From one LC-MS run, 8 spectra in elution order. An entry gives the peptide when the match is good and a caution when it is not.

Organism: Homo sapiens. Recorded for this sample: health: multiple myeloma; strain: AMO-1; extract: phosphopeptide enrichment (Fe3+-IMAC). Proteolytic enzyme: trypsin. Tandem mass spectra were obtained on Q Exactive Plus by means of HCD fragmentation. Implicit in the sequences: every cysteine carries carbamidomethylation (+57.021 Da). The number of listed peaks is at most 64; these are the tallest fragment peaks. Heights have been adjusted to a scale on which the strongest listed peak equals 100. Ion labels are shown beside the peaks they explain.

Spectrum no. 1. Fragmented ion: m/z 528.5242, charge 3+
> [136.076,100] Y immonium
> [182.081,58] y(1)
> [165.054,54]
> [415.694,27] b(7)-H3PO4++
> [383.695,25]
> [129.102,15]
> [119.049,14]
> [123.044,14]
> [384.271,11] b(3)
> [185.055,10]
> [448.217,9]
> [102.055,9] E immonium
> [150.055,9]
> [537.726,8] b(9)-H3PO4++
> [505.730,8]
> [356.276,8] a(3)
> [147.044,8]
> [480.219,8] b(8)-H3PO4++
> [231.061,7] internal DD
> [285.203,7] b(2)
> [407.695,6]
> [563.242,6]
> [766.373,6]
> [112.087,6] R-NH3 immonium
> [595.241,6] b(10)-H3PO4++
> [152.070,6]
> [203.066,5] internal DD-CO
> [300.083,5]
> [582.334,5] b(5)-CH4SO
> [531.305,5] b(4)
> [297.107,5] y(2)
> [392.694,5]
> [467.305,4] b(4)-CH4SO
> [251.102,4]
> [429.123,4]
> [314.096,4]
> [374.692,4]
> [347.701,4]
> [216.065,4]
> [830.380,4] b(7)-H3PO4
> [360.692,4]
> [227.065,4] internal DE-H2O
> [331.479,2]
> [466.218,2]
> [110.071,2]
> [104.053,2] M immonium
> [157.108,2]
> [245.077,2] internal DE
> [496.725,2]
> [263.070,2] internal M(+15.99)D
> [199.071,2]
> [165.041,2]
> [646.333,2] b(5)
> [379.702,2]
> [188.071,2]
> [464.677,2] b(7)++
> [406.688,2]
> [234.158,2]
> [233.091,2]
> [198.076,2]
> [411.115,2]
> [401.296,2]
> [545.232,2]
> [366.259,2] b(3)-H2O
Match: RKVM(+15.99)DS(+79.97)DEDDDY 99%

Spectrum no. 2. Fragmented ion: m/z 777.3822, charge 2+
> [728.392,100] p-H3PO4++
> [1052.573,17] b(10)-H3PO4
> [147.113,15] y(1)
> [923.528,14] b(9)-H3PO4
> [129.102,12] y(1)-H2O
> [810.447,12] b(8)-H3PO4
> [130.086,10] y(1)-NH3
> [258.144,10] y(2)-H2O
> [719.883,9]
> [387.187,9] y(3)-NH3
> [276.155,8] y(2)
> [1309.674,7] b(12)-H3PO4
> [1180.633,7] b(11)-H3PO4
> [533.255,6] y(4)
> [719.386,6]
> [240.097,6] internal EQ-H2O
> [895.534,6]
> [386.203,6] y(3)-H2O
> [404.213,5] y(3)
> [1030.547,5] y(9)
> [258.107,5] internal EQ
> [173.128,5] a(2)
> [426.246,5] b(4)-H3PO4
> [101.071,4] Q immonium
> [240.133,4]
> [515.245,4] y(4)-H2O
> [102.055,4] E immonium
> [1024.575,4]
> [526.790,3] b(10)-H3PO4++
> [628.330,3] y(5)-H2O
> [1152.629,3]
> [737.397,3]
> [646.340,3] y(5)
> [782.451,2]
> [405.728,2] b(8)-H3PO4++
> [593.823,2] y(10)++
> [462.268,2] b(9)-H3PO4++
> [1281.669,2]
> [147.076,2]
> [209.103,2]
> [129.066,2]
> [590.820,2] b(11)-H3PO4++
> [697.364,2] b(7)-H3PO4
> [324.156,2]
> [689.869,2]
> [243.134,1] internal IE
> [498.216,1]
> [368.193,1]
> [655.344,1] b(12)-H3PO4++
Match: SLS(+79.97)RPSSLIEQEK 50% / S(+79.97)LSRPSSLIEQEK 45%

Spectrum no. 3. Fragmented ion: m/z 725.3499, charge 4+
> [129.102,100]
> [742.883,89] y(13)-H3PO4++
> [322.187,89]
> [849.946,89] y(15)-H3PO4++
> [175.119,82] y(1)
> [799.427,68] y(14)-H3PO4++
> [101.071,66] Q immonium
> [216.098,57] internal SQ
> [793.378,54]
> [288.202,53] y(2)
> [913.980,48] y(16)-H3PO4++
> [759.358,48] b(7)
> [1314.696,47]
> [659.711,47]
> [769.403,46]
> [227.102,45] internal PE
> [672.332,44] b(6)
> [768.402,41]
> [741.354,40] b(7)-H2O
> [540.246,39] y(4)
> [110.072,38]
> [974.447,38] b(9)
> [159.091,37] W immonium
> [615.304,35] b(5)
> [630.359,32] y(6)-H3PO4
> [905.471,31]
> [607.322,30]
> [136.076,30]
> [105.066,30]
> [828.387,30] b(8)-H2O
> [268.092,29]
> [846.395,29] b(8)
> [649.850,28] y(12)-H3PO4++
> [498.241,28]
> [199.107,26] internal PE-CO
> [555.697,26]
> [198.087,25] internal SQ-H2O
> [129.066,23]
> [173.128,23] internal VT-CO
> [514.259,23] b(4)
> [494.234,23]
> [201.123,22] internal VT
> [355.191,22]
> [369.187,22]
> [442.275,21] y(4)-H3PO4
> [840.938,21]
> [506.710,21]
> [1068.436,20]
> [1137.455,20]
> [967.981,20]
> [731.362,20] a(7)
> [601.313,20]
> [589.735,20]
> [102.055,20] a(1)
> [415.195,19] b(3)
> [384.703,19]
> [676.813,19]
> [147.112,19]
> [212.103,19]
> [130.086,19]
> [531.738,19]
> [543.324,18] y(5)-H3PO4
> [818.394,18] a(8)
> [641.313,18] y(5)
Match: EREVTGSSQQTLWRPEGTQSTAT(+79.97)LR 95%

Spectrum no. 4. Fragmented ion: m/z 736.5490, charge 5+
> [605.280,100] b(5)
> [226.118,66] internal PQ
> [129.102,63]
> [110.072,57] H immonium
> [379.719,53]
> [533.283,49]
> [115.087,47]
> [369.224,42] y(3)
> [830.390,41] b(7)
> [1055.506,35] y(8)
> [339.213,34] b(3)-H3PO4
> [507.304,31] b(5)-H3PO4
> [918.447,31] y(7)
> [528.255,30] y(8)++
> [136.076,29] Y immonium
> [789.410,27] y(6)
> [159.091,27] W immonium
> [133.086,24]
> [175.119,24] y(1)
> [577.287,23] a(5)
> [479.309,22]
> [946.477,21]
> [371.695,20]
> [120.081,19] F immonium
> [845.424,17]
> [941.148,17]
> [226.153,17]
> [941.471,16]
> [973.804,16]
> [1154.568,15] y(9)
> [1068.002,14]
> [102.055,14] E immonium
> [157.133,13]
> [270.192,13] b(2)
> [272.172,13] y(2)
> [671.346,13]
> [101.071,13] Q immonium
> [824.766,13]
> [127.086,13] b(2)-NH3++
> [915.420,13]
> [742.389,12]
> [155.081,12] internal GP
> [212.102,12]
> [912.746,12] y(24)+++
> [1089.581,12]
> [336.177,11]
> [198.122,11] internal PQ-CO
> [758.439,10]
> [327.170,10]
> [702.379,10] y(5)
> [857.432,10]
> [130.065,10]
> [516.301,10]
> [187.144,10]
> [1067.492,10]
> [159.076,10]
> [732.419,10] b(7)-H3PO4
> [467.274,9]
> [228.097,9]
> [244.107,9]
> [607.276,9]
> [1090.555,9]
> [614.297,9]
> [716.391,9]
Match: RLS(+79.97)PAPQLGPSSDAHTSYYSESLVHESWFPPR 90%

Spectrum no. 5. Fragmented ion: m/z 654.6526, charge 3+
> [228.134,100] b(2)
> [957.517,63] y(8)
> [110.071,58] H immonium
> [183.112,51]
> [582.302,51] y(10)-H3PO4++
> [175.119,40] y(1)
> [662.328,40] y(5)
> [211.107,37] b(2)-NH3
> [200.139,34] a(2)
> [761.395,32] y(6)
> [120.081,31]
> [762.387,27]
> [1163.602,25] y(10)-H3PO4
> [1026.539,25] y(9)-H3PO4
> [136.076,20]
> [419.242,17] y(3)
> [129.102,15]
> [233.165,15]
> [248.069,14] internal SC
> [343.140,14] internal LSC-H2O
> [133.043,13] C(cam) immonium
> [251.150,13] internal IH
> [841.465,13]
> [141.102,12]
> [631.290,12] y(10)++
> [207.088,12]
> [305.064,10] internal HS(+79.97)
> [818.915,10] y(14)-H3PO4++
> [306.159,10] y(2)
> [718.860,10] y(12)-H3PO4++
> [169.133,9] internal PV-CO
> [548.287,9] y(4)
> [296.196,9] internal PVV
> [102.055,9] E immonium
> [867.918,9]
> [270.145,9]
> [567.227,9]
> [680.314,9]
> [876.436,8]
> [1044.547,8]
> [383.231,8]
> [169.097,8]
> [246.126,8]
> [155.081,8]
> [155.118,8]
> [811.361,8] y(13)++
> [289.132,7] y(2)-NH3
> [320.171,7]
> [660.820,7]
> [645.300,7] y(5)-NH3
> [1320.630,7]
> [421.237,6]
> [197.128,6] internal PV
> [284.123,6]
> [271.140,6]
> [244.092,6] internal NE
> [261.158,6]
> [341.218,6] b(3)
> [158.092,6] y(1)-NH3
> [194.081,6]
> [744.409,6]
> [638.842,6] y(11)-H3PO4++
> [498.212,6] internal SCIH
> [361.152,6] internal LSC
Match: LNLSCIHS(+79.97)PVVNELMR 99%

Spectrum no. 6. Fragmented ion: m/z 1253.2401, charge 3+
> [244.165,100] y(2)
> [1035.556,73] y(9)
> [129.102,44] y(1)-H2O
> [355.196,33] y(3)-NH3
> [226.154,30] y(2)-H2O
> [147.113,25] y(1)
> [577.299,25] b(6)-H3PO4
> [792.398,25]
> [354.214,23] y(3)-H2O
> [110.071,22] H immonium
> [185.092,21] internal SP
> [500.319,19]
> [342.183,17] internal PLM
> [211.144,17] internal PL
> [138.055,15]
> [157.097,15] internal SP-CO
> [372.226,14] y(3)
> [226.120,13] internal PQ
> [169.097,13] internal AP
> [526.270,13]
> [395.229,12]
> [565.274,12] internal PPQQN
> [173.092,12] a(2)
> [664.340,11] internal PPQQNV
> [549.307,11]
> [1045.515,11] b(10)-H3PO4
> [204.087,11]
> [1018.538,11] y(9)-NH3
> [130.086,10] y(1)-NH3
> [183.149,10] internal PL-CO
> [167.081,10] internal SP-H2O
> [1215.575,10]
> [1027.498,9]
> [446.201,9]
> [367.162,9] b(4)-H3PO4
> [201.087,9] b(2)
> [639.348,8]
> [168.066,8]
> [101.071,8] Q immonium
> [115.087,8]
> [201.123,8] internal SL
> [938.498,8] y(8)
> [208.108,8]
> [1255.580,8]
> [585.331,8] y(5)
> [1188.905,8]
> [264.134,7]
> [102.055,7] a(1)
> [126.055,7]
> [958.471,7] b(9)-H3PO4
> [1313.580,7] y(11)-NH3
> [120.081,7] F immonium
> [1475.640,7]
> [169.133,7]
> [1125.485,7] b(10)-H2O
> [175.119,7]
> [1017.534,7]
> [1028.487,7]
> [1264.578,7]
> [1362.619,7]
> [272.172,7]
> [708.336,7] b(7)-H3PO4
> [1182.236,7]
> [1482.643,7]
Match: EAPS(+79.97)PLMIHSPQMSQFQSLTHQS(+79.97)PPQQNVQPK 35% / EAPSPLMIHS(+79.97)PQMSQFQSLTHQS(+79.97)PPQQNVQPK 25% / EAPSPLMIHSPQMSQFQS(+79.97)LTHQS(+79.97)PPQQNVQPK 5%

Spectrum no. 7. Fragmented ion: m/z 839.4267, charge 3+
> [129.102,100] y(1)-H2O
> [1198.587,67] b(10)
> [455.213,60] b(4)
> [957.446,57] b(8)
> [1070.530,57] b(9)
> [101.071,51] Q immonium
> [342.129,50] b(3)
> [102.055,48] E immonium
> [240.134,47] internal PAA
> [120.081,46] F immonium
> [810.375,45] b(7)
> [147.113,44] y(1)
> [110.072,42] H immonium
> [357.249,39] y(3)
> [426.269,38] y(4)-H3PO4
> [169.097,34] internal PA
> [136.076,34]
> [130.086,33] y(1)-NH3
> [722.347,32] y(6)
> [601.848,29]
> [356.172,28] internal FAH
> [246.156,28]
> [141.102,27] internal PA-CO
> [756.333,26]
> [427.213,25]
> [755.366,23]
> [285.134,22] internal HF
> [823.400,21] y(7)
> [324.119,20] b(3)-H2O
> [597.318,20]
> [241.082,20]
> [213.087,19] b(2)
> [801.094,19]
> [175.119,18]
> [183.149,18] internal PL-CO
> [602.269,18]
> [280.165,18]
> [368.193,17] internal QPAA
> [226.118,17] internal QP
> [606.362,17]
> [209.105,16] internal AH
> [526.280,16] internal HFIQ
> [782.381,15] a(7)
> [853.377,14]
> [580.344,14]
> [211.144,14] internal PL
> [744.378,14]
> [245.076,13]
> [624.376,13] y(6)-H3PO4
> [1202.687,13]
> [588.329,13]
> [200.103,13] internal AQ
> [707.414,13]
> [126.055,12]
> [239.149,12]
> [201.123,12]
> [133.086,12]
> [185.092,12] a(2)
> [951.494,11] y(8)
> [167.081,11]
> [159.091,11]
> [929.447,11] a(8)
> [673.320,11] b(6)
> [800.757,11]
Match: (-17.03)-QTELFAHFIQPAAQKTPTS(+79.97)PLK 98%

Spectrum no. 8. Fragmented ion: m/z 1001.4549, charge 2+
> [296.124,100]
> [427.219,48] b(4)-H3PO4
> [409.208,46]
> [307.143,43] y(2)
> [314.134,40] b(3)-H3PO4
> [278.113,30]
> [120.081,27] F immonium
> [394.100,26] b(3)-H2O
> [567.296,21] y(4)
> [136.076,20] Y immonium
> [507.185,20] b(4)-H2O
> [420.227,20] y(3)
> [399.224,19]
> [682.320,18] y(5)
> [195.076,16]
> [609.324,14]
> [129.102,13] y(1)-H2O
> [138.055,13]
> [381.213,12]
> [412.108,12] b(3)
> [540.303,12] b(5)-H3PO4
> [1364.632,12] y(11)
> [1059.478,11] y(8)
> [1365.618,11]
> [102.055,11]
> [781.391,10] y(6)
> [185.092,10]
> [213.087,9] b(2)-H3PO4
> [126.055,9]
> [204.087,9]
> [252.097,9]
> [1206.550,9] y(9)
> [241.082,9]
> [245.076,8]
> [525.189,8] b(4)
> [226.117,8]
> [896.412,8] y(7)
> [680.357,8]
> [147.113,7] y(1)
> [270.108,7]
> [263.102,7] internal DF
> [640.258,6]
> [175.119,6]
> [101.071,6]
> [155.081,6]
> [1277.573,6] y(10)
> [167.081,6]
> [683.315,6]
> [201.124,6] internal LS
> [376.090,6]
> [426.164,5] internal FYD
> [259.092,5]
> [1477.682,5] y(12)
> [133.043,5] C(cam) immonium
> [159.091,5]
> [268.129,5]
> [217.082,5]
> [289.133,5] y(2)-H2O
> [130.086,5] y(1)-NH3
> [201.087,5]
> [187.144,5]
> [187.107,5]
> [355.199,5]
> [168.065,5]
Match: (+42.01)-S(+79.97)TTLLSAFYDVDFLCK 60% / (+42.01)-ST(+79.97)TLLSAFYDVDFLCK 35%